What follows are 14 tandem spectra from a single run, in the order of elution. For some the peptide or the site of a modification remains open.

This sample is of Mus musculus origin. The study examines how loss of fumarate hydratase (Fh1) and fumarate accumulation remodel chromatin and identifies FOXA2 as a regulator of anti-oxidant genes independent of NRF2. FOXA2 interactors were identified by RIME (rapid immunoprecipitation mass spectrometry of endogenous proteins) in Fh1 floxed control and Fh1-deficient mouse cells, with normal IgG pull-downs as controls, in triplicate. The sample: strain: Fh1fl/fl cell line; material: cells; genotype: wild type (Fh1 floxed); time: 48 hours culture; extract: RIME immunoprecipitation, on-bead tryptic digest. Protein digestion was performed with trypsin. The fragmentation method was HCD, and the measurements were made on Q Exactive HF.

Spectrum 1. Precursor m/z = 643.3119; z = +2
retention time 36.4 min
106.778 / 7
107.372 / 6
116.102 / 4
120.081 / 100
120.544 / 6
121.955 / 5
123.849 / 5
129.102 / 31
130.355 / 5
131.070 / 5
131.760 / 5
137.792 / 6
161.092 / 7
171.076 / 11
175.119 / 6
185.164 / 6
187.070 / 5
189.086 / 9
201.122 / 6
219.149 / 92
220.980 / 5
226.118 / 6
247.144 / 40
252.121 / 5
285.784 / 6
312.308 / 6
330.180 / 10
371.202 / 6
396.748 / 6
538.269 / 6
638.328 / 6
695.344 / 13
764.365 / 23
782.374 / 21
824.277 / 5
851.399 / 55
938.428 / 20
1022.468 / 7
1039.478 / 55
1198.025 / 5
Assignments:
120.081,imm. F
161.092,int TS-CO
171.076,int TS-H2O
175.119,y1
189.086,int TS
201.122,int VT
219.149,a2
247.144,b2
330.180,b3-H2O
371.202,y4-NH3
638.328,y6
695.344,y7
764.365,y8-H2O
782.374,y8
851.399,y9
938.428,y10
1039.478,y11
ID: FVTSS(-h2o)SGSYGGVR (0.55); or FVTSSS(-h2o)GSYGGVR (0.35)

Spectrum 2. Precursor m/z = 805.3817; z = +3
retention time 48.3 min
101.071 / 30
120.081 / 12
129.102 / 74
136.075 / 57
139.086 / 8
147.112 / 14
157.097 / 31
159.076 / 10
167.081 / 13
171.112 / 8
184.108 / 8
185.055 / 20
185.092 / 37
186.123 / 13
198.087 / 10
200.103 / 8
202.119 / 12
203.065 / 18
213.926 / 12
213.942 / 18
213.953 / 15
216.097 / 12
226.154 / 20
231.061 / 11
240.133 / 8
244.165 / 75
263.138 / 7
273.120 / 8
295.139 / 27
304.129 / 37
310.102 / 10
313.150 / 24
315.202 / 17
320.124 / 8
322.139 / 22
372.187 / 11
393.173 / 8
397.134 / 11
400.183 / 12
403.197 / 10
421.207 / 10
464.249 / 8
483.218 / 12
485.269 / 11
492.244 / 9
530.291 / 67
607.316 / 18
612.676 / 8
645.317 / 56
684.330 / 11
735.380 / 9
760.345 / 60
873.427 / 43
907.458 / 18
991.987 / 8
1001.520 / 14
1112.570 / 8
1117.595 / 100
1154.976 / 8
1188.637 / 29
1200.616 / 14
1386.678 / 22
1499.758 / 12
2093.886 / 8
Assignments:
101.071,imm. Q
129.102,y1-H2O
147.112,y1
203.065,a2
226.154,y2-H2O
231.061,b2
244.165,y2
295.139,int PSQ-H2O
310.102,b3-H2O
313.150,int PSQ
315.202,y3
397.134,b4-H2O
400.183,int PSQS
485.269,int QKLN(deam)
530.291,y5
645.317,y6
760.345,y7
873.427,y8
991.987,y19-NH3++
1001.520,y9
1200.616,y11
1386.678,y13
1499.758,y14
ID: DDPSQSAN(deam)VLGEAQKLN(deam)DSQAPK (0.45); or DDPSQSANVLGEAQKLN(deam)DSQAPK at M+1 (0.35); or DDPSQ(deam)SANVLGEAQKLN(deam)DSQAPK (0.20)

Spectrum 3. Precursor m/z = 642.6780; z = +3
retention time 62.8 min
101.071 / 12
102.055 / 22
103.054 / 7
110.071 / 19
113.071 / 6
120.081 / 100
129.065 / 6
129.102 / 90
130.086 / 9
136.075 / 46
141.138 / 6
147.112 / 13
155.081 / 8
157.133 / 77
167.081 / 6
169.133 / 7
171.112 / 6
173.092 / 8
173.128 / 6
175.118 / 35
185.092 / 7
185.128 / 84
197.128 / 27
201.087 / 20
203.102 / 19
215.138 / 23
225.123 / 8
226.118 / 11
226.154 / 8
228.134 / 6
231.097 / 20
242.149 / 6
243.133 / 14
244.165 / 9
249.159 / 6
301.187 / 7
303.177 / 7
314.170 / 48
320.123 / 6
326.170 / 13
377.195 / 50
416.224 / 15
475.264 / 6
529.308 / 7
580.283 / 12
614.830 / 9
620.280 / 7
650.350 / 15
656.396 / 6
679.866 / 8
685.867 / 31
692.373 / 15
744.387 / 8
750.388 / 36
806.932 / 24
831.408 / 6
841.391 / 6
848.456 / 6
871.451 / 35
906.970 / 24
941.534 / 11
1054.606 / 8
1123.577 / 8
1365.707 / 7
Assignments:
101.071,imm. Q
102.055,imm. E
157.133,a2
175.118,y1
185.128,b2
314.170,b3
377.195,y3
620.280,y5
685.867,y12++
750.388,y13++
806.932,y14++
871.451,y15++
906.970,y16++
ID: LAELEE(-h2o)ALQKAKQDMAR (0.70); or LAELEEALQKAKQD(-h2o)MAR (0.10)

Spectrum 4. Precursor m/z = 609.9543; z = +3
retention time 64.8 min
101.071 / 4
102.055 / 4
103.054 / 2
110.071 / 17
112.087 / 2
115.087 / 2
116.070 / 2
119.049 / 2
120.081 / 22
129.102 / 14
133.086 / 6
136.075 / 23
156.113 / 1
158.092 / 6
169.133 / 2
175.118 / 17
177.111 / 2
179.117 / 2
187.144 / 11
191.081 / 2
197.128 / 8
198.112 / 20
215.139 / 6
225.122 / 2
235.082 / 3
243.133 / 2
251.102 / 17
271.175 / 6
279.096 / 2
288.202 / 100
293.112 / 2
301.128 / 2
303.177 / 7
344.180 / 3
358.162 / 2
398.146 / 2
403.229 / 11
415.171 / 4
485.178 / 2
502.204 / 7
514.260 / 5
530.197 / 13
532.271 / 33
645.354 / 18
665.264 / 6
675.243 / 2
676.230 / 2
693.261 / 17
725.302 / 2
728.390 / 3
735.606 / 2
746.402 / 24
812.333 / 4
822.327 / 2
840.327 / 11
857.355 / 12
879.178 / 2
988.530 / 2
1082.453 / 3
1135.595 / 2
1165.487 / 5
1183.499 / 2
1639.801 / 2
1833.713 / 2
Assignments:
102.055,imm. E
110.071,imm. H
112.087,imm. R-NH3
120.081,imm. F
136.075,imm. Y
158.092,y1-NH3
175.118,y1
187.144,int TI-CO
197.128,int TI-H2O
215.139,int TI
225.122,int IE-H2O
243.133,int IE
251.102,a2
271.175,y2-NH3
279.096,b2
288.202,y2
301.128,int HY
344.180,int K(glut)T
358.162,int IED
403.229,y3
415.171,int YNH
502.204,a4
514.260,y4-H2O
530.197,b4
532.271,y4
645.354,y5
665.264,a5
676.230,b5-NH3
693.261,b5
728.390,y6-H2O
746.402,y6
812.333,a6
840.327,b6
988.530,y7
1082.453,b7
1135.595,y8
1165.487,b8-H2O
1183.499,b8
ID: DYNHYFK(glut)TIEDLR (0.90)

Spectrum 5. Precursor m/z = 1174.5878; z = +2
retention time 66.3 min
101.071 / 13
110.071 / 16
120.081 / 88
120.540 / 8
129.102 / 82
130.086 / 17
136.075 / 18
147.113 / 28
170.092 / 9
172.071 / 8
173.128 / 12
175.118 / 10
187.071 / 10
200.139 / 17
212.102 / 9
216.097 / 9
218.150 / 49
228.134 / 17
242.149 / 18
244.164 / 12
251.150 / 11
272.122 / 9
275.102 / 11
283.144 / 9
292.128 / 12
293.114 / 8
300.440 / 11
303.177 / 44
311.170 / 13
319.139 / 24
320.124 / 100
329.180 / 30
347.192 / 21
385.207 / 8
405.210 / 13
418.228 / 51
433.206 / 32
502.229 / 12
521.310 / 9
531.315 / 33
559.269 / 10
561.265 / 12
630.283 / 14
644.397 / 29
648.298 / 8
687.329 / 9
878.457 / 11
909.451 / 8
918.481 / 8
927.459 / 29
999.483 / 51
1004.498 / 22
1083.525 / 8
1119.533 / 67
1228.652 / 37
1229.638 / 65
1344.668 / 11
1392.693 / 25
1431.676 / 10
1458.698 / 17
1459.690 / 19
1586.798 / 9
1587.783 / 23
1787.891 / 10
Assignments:
101.071,imm. Q
120.081,imm. F
129.102,y1-H2O
130.086,y1-NH3
147.113,y1
187.071,int AN(deam)
200.139,y2-H2O
216.097,int QS
218.150,y2
242.149,int IQ
272.122,int AEA
292.128,a3
320.124,b3
329.180,y3-H2O
347.192,y3
385.207,int LAEA
405.210,a4
418.228,y4
433.206,b4
531.315,y5
561.265,b5
630.283,b6-H2O
644.397,y6
648.298,b6
1004.498,b9
1119.533,b10
1229.638,y12
1344.668,y13
1431.676,b13
1459.690,y14
1587.783,y15
1787.891,y17
ID: N(deam)GFIQSLKDDPSQSAN(deam)LLAEAK (0.95)

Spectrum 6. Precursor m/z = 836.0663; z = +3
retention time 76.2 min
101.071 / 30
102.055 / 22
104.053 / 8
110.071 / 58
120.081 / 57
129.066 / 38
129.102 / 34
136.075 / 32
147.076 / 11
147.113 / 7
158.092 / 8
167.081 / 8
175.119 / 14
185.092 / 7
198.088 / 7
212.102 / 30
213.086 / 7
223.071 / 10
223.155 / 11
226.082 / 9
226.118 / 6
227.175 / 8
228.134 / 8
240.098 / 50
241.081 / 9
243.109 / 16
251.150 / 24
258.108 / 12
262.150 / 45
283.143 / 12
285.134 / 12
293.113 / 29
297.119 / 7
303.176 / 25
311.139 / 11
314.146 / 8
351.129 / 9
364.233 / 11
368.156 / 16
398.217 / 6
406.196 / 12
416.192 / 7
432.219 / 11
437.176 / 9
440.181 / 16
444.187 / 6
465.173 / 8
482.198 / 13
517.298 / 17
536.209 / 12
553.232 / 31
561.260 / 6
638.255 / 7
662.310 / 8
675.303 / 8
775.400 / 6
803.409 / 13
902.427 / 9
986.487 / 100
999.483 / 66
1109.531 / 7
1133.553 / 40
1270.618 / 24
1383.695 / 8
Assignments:
101.071,imm. Q
102.055,a1
110.071,imm. H
120.081,imm. F
136.075,imm. Y
158.092,y1-NH3
175.119,y1
212.102,int PN
223.155,int LH-CO
227.175,int IL
228.134,int NL
240.098,b2-H2O
241.081,b2-NH3
243.109,int QN
251.150,int LH
258.108,b2
283.143,int FY-CO
285.134,int HF
293.113,int YE
303.176,y2
311.139,int FY
314.146,int QNA
364.233,int ILH
368.156,b3-H2O
398.217,int LHF
406.196,int YEI
432.219,y3
440.181,int FYE
482.198,b4-H2O
553.232,b5-H2O
561.260,y4
662.310,y5
775.400,y6
986.487,y8
1133.553,y9
1270.618,y10
1383.695,y11
ID: EQQNAFYEILHFPNLTEEQR (0.75)

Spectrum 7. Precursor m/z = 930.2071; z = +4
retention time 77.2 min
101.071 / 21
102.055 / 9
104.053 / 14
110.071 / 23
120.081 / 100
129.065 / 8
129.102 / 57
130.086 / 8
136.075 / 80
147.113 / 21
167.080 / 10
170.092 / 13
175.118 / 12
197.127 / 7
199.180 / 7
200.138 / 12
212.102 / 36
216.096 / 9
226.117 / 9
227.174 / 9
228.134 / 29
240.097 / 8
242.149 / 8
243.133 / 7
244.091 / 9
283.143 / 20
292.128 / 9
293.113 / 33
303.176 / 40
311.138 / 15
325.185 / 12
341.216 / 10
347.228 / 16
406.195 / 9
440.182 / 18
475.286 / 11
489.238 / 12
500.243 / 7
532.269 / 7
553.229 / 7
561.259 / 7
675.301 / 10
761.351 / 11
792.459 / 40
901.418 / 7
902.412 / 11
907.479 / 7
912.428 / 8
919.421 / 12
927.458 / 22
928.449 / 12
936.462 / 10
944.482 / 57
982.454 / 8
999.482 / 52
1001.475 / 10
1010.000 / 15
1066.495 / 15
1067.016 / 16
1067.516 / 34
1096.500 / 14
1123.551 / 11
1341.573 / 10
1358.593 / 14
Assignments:
101.071,imm. Q
102.055,imm. E
104.053,imm. M
120.081,imm. F
129.102,y1-H2O
130.086,y1-NH3
136.075,imm. Y
147.113,y1
199.180,int IL-CO
200.138,int LN-CO
212.102,int PN
216.096,int QS
227.174,int IL
228.134,int LN
242.149,int IQ
243.133,int EI
244.091,int DQ
283.143,int FY-CO
293.113,int YE
311.138,int FY
325.185,int PNL
341.216,int ILN
347.228,y3
406.195,int YEI
440.182,int FYE
475.286,y4
500.243,int KDQQ
761.351,b6
792.459,y7
901.418,b8-H2O
902.412,b8-NH3
907.479,y8
919.421,b8
944.482,y16++
1001.475,y17-NH3++
1010.000,y17++
1066.495,b9
1067.016,y18++
1067.516,y18++ 13C
1123.551,y19++
1341.573,b11-NH3
1358.593,b11
ID: FNKDQQSAFYEILNMPNLNEEQRN(deam)GFIQSLK at M+1 (0.85)

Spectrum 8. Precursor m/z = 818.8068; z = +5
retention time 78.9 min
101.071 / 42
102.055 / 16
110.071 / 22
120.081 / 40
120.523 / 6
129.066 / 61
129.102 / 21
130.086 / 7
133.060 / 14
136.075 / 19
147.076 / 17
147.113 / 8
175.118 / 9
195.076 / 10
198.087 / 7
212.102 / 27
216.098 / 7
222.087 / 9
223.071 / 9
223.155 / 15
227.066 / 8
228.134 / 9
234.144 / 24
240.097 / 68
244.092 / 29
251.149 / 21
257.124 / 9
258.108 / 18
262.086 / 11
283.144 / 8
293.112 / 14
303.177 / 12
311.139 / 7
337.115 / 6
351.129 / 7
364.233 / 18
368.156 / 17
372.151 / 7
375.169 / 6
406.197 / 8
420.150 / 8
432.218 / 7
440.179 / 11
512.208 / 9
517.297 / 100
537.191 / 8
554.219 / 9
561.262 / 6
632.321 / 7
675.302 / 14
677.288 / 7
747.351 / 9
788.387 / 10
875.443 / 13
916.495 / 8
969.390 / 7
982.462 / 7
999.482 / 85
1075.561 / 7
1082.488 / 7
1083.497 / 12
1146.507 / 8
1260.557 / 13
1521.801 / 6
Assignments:
101.071,imm. Q
102.055,a1
110.071,imm. H
120.081,imm. F
129.102,y1-H2O
130.086,y1-NH3
136.075,imm. Y
147.113,y1
234.144,y2
240.097,b2-H2O
258.108,b2
364.233,int ILH
368.156,b3-H2O
372.151,int QQN(deam)
406.197,int YEI
440.179,int FYE
517.297,y5
554.219,b5-H2O
632.321,y6
747.351,y7
875.443,y8
1075.561,y10
ID: EQQN(deam)AFYEILHLPNLTEEQRN(deam)GFIQSLKDDPSVSK (0.25); or EQQNAFYEILHLPN(deam)LTEEQRN(deam)GFIQSLKDDPSVSK (0.10); or EQQNAFYEILHLPN(deam)LTEEQRNGFIQSLKDDPSVSK at M+1 (0.05); or EQQN(deam)AFYEILHLPN(deam)LTEEQRNGFIQSLKDDPSVSK (0.05)

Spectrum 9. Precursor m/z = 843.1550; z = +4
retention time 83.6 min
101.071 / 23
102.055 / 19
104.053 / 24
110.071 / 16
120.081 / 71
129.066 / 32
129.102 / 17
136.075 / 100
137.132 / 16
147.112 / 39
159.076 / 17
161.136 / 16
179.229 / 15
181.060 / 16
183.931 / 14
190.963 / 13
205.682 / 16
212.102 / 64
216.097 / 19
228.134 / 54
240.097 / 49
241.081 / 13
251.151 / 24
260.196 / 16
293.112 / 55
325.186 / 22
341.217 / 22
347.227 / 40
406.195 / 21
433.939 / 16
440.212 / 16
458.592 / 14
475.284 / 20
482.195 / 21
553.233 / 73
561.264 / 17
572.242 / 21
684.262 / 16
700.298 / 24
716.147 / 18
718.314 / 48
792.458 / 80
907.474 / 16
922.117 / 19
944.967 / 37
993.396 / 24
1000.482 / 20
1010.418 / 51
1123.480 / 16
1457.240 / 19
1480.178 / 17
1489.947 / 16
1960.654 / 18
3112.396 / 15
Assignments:
101.071,imm. Q
102.055,a1
104.053,imm. M
120.081,imm. F
129.102,y1-H2O
136.075,imm. Y
147.112,y1
216.097,int QS
228.134,int LN
240.097,b2-H2O
241.081,b2-NH3
260.196,y2
293.112,int YE
341.217,int ILN
347.227,y3
406.195,int YEI
440.212,int PN(deam)LN
475.284,y4
482.195,b4-H2O
553.233,b5-H2O
700.298,b6-H2O
718.314,b6
792.458,y7
907.474,y8
944.967,y16++
993.396,b8-NH3
1010.418,b8
ID: EQQNAFYEILNMPN(deam)LNEEQRN(deam)GFIQSLK (0.35); or EQQNAFYEILNMPNLN(deam)EEQRN(deam)GFIQSLK (0.30); or EQQNAFYEILNMPNLNEEQ(deam)RN(deam)GFIQSLK (0.10)

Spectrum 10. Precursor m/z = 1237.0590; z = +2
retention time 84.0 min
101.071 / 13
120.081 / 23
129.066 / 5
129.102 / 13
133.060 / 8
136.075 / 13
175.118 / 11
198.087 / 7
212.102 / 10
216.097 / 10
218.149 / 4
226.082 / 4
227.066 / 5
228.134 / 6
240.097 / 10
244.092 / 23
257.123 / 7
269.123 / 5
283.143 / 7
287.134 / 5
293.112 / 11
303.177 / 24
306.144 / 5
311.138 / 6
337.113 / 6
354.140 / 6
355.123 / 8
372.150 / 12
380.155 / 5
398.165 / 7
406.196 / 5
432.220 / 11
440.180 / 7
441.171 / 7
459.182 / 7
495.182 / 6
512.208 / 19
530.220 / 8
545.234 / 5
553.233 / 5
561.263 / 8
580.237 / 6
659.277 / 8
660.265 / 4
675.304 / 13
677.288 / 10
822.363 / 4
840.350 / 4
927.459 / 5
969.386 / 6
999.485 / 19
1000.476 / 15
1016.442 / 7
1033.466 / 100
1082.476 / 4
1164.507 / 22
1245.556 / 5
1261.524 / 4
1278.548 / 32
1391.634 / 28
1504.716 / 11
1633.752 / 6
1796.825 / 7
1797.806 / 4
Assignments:
101.071,imm. Q
120.081,imm. F
136.075,imm. Y
175.118,y1
212.102,int PN
216.097,a2
226.082,b2-H2O
227.066,b2-NH3
228.134,int LN
244.092,b2
257.123,int QQ
269.123,int QSA-H2O
283.143,int FY-CO
287.134,int QSA
293.112,int YE
303.177,y2
306.144,int SAF
311.138,int FY
354.140,b3-H2O
355.123,b3-NH3
372.150,b3
406.196,int YEI
432.220,y3
440.180,int FYE
441.171,b4-H2O
459.182,b4
512.208,b5-H2O
530.220,b5
561.263,y4
659.277,b6-H2O
660.265,b6-NH3
675.304,y5
677.288,b6
840.350,b7
969.386,b8
1016.442,y8-NH3
1033.466,y8
1082.476,b9
1164.507,y9
1261.524,y10-NH3
1278.548,y10
1391.634,y11
1504.716,y12
1633.752,y13
1796.825,y14
ID: DQQSAFYEILNMPNFNEEQR (0.75)

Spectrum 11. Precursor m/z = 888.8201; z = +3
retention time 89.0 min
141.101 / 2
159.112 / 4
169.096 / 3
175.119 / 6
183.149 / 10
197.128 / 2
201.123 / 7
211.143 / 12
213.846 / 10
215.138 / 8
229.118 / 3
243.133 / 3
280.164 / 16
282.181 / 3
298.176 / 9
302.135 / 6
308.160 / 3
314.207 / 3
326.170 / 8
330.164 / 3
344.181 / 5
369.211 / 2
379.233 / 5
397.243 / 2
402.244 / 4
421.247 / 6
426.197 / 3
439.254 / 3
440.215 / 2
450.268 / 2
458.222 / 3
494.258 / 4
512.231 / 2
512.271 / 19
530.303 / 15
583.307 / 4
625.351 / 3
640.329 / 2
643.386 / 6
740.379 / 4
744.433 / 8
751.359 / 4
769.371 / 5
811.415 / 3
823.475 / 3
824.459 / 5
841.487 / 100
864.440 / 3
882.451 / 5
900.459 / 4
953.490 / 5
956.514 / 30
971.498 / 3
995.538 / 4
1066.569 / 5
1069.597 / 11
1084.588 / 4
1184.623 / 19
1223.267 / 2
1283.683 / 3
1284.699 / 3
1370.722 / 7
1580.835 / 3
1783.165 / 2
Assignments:
141.101,int AP-CO
169.096,int AP
175.119,y1
183.149,int PL-CO
201.123,int SL
211.143,int PL
215.138,a2
229.118,int IN(deam)
243.133,b2
280.164,int PLS-H2O
282.181,int LAP
298.176,int PLS
302.135,int SVD
314.207,int SLL
326.170,b3-H2O
330.164,int TIN(deam)
344.181,b3
369.211,int APLS
397.243,int PLSV
402.244,y3
421.247,y7++
439.254,b4-H2O
458.222,int TIN(deam)Q
512.271,int PLSVD
530.303,y4
625.351,int PLSVDI
643.386,y5
744.433,y6
769.371,b7-H2O
823.475,y7-H2O
824.459,y7-NH3
841.487,y7
882.451,b8-H2O
900.459,b8
956.514,y8
995.538,b9-H2O
1066.569,b10-H2O
1069.597,y9
1084.588,b10
1184.623,y10
1283.683,y11
1370.722,y12
ID: EITIN(deam)QSLLAPLSVDIDPTIQQVR (0.65); or EITINQ(deam)SLLAPLSVDIDPTIQQVR (0.30)

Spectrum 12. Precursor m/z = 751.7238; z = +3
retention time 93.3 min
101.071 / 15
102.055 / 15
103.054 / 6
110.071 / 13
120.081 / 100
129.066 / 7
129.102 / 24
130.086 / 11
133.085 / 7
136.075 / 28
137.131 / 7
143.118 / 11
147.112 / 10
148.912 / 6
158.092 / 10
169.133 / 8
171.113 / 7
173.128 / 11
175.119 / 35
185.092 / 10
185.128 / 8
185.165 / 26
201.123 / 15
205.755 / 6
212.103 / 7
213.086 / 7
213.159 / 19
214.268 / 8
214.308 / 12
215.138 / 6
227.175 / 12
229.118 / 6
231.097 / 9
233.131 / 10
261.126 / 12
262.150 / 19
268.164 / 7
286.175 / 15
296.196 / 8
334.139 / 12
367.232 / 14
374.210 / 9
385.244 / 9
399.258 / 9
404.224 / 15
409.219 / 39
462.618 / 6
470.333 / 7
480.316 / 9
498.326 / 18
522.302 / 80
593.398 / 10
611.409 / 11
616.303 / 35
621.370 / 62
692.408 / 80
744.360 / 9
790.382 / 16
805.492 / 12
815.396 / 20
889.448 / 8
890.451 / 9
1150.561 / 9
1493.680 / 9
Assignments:
102.055,imm. E
120.081,imm. F
143.118,int AV-CO
158.092,y1-NH3
171.113,int AV
175.119,y1
185.128,int AL
185.165,a2
201.123,int DL-CO
213.086,int ET-H2O
213.159,b2
215.138,int LT
227.175,int LL
229.118,int DL
231.097,int ET
262.150,y2
268.164,int LTA-H2O
286.175,int LTA
296.196,b3-H2O
367.232,b4-H2O
385.244,b4
399.258,int LTAL
409.219,y3
470.333,a5
480.316,b5-H2O
498.326,b5
522.302,y4
593.398,b6-H2O
611.409,b6
621.370,y5
692.408,y6
805.492,y7
1150.561,y10
ID: VLTALLMETEDDDLAVIFSR at M+2 (0.99)

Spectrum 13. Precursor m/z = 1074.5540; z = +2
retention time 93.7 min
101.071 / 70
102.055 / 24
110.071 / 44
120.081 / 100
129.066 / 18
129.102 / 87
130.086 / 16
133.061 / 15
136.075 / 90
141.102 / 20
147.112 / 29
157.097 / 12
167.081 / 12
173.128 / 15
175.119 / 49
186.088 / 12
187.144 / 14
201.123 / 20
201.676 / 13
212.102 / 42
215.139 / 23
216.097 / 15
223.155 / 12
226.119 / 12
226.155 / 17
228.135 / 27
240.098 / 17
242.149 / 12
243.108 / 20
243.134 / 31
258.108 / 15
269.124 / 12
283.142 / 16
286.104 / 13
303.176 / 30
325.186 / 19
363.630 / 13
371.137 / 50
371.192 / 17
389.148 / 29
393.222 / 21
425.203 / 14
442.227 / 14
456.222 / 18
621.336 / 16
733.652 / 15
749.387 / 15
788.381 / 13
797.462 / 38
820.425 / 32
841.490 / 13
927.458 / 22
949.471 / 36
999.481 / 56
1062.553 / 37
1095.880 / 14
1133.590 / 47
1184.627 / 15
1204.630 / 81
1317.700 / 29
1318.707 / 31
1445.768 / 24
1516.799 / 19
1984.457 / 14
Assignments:
101.071,imm. Q
102.055,a1
120.081,imm. F
175.119,y1
371.137,b3-H2O
371.192,int QLE
389.148,b3
393.222,y3
442.227,int QLEA
621.336,y5
749.387,y6
820.425,y7
949.471,y8
1062.553,y9
1133.590,y10
1204.630,y11
1317.700,y12
1318.707,y12 13C
1445.768,y13
1516.799,y14
ID: EMQLEAQIAALEAQVEAFR at M+1 (0.95)

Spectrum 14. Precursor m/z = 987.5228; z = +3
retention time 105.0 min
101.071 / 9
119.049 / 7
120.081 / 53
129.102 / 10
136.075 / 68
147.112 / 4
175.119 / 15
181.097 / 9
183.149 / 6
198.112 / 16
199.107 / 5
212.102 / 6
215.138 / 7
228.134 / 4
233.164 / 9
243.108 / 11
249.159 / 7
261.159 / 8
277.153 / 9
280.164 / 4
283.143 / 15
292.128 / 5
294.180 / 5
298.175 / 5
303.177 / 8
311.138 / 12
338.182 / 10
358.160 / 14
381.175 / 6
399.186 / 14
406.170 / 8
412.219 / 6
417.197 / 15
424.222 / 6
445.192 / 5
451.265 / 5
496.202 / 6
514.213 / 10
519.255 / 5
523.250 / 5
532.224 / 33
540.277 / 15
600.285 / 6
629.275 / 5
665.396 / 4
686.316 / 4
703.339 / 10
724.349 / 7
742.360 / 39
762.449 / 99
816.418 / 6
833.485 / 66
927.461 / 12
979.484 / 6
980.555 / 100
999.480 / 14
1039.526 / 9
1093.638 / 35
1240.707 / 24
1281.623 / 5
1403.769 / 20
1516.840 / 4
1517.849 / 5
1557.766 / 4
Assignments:
101.071,imm. Q
120.081,imm. F
136.075,imm. Y
175.119,y1
181.097,int PT-H2O
199.107,int PT
215.138,int TL
233.164,int FL-CO
243.108,int NQ
249.159,int YL-CO
261.159,int FL
277.153,int YL
280.164,int PTV-H2O
283.143,int YF-CO
292.128,int QY
298.175,int PTV
311.138,int YF
338.182,y2
358.160,int K(glut)D
399.186,b3-H2O
406.170,int NQY
412.219,int PTVN
417.197,b3
424.222,int LYF
445.192,int SK(glut)D
451.265,y3
514.213,b4-H2O
519.255,int NQYL
532.224,b4
540.277,int PTVNQ
629.275,b5
665.396,y5
703.339,int PTVNQY
724.349,b6-H2O
742.360,b6
762.449,y6
833.485,y7
980.555,y8
1039.526,b9
1093.638,y9
1240.707,y10
1281.623,b11
1403.769,y11
1516.840,y12
1517.849,y12 13C
1557.766,b13
ID: SSK(glut)DPLPTVNQYLYFLFAPTLIYR (0.90)